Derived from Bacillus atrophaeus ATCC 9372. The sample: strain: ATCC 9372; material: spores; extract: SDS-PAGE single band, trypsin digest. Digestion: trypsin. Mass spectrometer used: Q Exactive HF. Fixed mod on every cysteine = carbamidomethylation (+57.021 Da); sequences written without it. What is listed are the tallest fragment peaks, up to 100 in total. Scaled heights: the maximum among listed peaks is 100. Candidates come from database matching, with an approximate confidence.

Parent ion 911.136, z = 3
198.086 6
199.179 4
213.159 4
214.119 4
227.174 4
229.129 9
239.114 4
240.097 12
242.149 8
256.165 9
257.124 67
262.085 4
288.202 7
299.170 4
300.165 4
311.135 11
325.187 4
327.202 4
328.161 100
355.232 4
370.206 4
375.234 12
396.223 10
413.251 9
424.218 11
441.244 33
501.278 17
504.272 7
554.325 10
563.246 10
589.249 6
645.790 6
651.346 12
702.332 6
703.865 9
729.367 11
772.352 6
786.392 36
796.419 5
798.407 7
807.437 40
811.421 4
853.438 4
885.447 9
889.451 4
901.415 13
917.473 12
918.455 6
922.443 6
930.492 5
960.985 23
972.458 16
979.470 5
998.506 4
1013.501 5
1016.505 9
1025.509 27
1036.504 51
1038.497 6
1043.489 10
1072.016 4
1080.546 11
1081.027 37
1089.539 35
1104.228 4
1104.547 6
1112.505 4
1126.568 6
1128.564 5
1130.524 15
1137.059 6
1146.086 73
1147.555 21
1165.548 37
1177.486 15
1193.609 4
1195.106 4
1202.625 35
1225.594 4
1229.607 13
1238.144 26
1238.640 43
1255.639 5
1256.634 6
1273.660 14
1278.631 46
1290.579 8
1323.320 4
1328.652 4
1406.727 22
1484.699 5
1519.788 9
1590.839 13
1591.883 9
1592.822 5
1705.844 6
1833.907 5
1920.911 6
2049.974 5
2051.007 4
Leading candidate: NAAAIIQESGADALKLEGGDGVFESIR
Chance of being right: 0.99
Modified residues: none; Molecular formula: C117H191N33O42; Theoretical neutral mass: 2730.3824 Da; Protein: 3-methyl-2-oxobutanoate hydroxymethyltransferase (panB, A0ABM5LXV9); Location: 98-124; Order taken from the database: N1-A2, G10-A11, G19-D20, G21-V22, I26-R27
Interpreted peaks:
y2: 288.202
y3: 375.234
y4: 504.272
y5: 651.346
y7: 807.437
y9: 979.470
y10: 1036.504
y11: 1165.548
y12: 1278.631
y13: 1406.727
y13²⁺: 703.865
y14: 1519.788
y15: 1590.839
y16: 1705.844
y16²⁺: 853.438
y18: 1833.907
y18²⁺: 917.473
y19²⁺: 960.985
y20: 2049.974
y20²⁺: 1025.509
y21²⁺: 1089.539
y22²⁺: 1146.086
y23²⁺: 1202.625
y24²⁺: 1238.144
y25²⁺: 1273.660
b3: 257.124
b4: 328.161
b5: 441.244
b6: 554.325
b8: 811.421
y11-H2O: 1147.555
y20-H2O²⁺: 1016.505
y21-H2O²⁺: 1080.546
y21-NH3²⁺: 1081.027
y22-H2O²⁺: 1137.059
y23-H2O²⁺: 1193.609
y24-NH3²⁺: 1229.607
b3-H2O: 239.114
b3-NH3: 240.097
b4-NH3: 311.135
b5-NH3: 424.218
a3: 229.129
a4: 300.165
a5: 413.251
internal II-CO: 199.179
internal AAA: 214.119
internal II: 227.174
internal IQ: 242.149
internal AAI: 256.165
internal AAAI: 327.202
internal IIQ: 355.232
y24²⁺ M+1: 1238.640